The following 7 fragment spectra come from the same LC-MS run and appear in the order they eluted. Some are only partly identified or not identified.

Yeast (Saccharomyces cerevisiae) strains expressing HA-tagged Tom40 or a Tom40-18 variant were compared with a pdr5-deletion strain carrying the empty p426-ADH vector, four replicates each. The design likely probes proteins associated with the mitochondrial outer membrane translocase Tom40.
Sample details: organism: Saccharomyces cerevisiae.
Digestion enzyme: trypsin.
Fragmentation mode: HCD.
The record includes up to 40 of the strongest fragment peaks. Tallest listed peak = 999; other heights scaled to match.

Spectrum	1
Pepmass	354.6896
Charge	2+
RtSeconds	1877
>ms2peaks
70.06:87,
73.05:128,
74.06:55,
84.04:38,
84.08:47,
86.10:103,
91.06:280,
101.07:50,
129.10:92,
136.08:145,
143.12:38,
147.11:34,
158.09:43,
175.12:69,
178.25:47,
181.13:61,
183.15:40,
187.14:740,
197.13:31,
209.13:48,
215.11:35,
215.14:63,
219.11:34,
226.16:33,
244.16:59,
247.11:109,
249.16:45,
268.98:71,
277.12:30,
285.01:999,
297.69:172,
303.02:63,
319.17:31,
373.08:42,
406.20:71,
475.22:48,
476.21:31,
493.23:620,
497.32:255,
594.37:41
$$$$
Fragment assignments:
175.12 → y1
319.17 → y3
406.20 → y4
493.23 → y5
215.14 → b2
158.09 → y1-NH3
215.11 → y2-NH3
475.22 → y5-H2O
476.21 → y5-NH3
197.13 → b2-H2O
74.06 → a1
187.14 → a2
86.10 → immonium L/I
Peptide: TLSSSGR as its M+1 isotope
Chance of being right: 95%
Calculated monoisotopic mass: 706.3610 Da
Matched intensity: 39%
Cleavages seen: 4 of 6

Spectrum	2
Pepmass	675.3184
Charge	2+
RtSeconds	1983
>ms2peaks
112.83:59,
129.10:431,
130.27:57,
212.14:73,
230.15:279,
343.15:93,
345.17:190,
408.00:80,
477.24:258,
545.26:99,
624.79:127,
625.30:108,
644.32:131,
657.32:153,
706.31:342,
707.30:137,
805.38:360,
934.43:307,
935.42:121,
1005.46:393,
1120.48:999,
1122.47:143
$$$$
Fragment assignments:
477.24 → y5
706.31 → y7
805.38 → y8
934.43 → y9
1005.46 → y10
1120.48 → y11
624.79 → y12 2+
230.15 → b2
345.17 → b3
545.26 → b5
644.32 → b6
212.14 → b2-H2O
Peptide: TKDAEVNN(+0.98)GSSAR
Chance of being right: 95%
Calculated monoisotopic mass: 1348.6219 Da
Matched intensity: 72%
Cleavages seen: 7 of 12

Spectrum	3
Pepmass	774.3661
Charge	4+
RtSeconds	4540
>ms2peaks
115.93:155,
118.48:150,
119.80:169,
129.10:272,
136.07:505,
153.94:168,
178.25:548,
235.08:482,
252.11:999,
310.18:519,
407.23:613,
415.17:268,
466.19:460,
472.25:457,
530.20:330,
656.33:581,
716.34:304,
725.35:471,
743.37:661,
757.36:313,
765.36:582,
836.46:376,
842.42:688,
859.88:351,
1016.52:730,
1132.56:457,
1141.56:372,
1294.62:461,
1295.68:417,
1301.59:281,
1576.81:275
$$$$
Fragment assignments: none
Peptide: no confident match

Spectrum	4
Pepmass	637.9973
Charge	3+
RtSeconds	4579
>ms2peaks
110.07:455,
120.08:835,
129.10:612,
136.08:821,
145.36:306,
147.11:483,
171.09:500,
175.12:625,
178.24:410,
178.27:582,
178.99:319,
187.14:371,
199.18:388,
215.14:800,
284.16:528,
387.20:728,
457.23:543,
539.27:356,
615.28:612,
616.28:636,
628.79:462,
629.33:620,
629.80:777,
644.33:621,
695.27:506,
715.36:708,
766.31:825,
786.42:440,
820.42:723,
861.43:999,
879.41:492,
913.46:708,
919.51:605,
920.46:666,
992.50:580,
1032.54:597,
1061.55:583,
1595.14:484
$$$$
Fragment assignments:
175.12 → y1
695.27 → y6
766.31 → y7
879.41 → y8
992.50 → y9
215.14 → b2
820.42 → b8
919.51 → b9
187.14 → a2
110.07 → immonium H
Peptide: TLPHGSNIVIIAC[+71.0371]DSGSR as its M+1 isotope
Chance of being right: 90%

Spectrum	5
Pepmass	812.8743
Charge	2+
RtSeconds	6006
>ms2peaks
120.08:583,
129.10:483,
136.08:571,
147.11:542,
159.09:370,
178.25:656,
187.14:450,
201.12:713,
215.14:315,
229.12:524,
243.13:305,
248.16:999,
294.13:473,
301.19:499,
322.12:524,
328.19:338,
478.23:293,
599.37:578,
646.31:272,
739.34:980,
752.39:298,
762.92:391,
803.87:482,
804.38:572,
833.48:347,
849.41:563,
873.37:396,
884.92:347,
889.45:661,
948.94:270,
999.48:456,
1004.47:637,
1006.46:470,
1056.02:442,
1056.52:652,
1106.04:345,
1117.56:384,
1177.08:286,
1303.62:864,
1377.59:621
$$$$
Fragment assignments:
147.11 → y1
248.16 → y2
752.39 → y6
889.45 → y7
1004.47 → y8
1117.56 → y9
1303.62 → y11
739.34 → y12 2+
322.12 → b2
873.37 → b7
1377.59 → b11
129.10 → y1-H2O
294.13 → a2
803.87 → precursor-H2O 2+
804.38 → precursor-NH3 2+
201.12 → int ID-CO
215.14 → int EI-CO
229.12 → int ID
243.13 → int EI
120.08 → immonium F
Peptide: FC[+71.0371]GEIDHFKNDTK
Chance of being right: 90%

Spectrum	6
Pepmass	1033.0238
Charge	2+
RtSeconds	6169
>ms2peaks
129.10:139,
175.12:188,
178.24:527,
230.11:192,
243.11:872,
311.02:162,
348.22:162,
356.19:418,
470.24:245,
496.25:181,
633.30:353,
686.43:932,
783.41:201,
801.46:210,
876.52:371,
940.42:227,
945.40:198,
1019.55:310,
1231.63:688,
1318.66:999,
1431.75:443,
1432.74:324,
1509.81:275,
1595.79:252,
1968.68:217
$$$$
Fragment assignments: none
Peptide: no reliable match

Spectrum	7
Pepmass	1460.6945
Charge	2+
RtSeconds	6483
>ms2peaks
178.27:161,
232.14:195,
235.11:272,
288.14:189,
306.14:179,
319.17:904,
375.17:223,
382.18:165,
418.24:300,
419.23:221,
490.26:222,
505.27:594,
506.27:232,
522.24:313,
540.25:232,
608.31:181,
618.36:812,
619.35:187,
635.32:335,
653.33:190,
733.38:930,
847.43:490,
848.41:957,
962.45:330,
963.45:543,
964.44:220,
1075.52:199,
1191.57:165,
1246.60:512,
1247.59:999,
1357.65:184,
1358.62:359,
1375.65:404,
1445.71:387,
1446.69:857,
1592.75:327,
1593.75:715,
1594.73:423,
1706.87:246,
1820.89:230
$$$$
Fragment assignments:
232.14 → y2
319.17 → y3
418.24 → y4
505.27 → y5
618.36 → y6
733.38 → y7
848.41 → y8
963.45 → y9
1247.59 → y12
1375.65 → y13
1446.69 → y14
1593.75 → y15
1820.89 → y17
235.11 → b2
382.18 → b3
540.25 → b5
653.33 → b6
1357.65 → y13-H2O
1358.62 → y13-NH3
522.24 → b5-H2O
635.32 → b6-H2O
288.14 → int AFS-H2O
306.14 → int AFS
419.23 → int FSAL
Peptide: YAFSALFANDNLFAQGNIDN(+0.98)DLSVSGR
Chance of being right: 95%
Lower-ranked matches: YAFSALFANDNLFAQGN(+0.98)IDNDLSVSGR, probability 5%
Calculated monoisotopic mass: 2919.3675 Da
Matched intensity: 71%
Cleavages seen: 17 of 26